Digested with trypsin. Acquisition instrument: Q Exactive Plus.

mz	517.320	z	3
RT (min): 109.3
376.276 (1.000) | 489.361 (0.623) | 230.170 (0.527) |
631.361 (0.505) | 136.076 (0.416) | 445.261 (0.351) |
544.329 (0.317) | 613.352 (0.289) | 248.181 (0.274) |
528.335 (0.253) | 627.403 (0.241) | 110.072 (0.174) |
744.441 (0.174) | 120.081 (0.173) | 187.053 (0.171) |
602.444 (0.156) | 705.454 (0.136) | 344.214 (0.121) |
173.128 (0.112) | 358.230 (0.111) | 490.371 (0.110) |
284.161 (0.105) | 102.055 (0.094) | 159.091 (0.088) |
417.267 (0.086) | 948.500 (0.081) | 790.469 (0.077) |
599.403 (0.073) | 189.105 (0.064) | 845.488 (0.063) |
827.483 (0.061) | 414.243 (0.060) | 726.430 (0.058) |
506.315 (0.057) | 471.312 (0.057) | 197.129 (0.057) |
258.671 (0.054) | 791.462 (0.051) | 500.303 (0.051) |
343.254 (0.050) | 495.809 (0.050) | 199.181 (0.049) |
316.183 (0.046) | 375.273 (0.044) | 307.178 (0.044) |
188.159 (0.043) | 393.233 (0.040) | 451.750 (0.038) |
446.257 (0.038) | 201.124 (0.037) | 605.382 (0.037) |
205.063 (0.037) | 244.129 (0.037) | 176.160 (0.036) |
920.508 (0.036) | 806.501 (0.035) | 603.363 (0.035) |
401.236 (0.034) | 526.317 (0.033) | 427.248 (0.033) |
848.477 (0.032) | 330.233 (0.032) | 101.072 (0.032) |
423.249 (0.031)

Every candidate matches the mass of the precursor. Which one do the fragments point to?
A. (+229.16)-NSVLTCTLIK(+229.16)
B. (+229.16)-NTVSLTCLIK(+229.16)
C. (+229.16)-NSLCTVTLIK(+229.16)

Final answer: B, (+229.16)-NTVSLTCLIK(+229.16). b and y ion matches: 7 for A, 12 for B and 6 for C.

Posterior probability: 99%
Identified fragments:
y1 376.276
y2 489.361
y3 602.444
y4 705.454
y5 806.501
b1 344.214
b2 445.261
b3 544.329
b4 631.361
b5 744.441
b6 845.488
b7 948.500
b2-H2O 427.248
b3-H2O 526.317
b4-H2O 613.352
b5-H2O 726.430
b6-H2O 827.483
a2 417.267
a4 603.363
a7 920.508
TV-CO internal 173.128
TC-H2O internal 187.053
TV internal 201.124
TC internal 205.063
tag ion 230.170